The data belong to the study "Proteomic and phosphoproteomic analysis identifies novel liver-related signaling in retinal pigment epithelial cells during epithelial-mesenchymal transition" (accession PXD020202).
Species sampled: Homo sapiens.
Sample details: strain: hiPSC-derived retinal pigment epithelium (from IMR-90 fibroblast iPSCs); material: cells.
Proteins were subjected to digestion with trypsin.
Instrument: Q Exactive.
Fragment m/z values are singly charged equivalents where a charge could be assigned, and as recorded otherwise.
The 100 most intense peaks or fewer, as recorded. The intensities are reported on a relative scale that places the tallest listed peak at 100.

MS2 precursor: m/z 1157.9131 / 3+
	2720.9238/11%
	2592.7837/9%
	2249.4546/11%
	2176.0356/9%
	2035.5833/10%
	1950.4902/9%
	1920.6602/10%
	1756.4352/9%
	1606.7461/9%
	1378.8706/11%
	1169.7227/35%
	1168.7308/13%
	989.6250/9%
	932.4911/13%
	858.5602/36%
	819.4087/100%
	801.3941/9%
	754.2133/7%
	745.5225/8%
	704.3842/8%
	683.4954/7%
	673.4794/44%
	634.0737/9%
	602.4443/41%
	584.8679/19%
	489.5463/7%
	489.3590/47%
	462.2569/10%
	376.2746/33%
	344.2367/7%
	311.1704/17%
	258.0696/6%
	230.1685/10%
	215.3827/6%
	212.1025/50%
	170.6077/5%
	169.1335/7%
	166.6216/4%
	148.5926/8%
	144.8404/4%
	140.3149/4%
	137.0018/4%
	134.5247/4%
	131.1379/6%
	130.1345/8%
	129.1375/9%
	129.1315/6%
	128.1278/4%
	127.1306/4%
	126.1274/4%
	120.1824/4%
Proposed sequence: [TMT6plex]-TMLEDLGM[Oxidation]DDEGDDDPVPLPNVNAAILK[TMT6plex] (0.90)
PTMs: a TMT 6/10/11-plex tag on the N-terminus, oxidation on M8 and a TMT 6/10/11-plex tag on K28; Mass error: -0.8 ppm; Intensity explained: 69%; Cleavages seen: 11 of 27; Taxon: Homo sapiens; Residues whose order the peaks leave open: T1-M2, L3-E4, G7-V17, P18-L19, P20-V22, N23-A24
Matched peaks: y1 (376.2746), y2 (489.3590), y3 (602.4443), y4 (673.4794), y6 (858.5602), y9 (1168.7308), y9++ (584.8679), y11 (1378.8706), b2 (462.2569), b4 (704.3842), b5 (819.4087), b6 (932.4911), b5-H2O (801.3941), int. PN (212.1025), int. PNV (311.1704), tag ion (230.1685), reporter ion (126.1274), reporter ion (127.1306), reporter ion (128.1278), reporter ion (129.1315), reporter ion (129.1375), reporter ion (130.1345), reporter ion (131.1379)